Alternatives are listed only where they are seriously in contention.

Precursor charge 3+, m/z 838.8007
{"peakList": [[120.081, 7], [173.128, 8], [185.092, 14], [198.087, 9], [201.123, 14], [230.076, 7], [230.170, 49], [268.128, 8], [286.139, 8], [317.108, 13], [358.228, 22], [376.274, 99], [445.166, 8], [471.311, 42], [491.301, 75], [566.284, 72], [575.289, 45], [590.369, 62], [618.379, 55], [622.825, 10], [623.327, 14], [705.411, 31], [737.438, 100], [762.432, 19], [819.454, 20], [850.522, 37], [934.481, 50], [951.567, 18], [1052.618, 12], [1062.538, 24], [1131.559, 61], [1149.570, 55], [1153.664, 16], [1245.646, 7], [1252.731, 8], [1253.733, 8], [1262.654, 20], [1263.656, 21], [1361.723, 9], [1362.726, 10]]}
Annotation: 376.274 y1 | 491.301 y2 | 590.369 y3 | 737.438 y4 | 850.522 y5 | 951.567 y6 | 1052.618 y7 | 1153.664 y8 | 1252.731 y9 | 358.228 b1 | 471.311 b2 | 618.379 b3 | 705.411 b4 | 762.432 b5 | 819.454 b6 | 934.481 b7 | 1062.538 b8 | 1149.570 b9 | 1262.654 b10 | 1361.723 b11 | 1131.559 b9-H2O | 173.128 int(SI-CO) | 201.123 int(SI) | 230.076 int(GGD) | 317.108 int(SGGD) | 120.081 imm. F | 230.170 cleaved tag | 1253.733 y9 isotope | 1263.656 b10 isotope | 1362.726 b11 isotope
Best hit: [+229.1629]-QIFSGGDQSIVTTTLFVDK[+229.1629] (very strong, 99%)
Formula: C108[13C]8H186N24[15N]2O35; Theoretical neutral mass: 2513.3783 Da; Matched intensity: 83%; Cleavages seen: 18 of 18; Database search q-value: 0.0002; Protein match: HECT and RLD domain containing E3 ubiquitin ligase 4, isoform C (Herc4, E8NHA2); Organism: Drosophila melanogaster; Order not shown by the fragments: none

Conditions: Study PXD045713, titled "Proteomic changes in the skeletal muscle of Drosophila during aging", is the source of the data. The sample derives from Drosophila melanogaster. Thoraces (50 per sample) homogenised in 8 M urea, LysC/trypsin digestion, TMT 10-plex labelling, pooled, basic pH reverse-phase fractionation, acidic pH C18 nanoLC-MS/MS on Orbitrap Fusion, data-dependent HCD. Recorded for this sample: run type: fraction series; strain: w1118; material: thorax (skeletal muscle), male; mixed conditions: age 1 week and 8 weeks; fraction: 2. Digestion of the proteins employed trypsin. Instrument used: Orbitrap Fusion. Fragmentation used: HCD.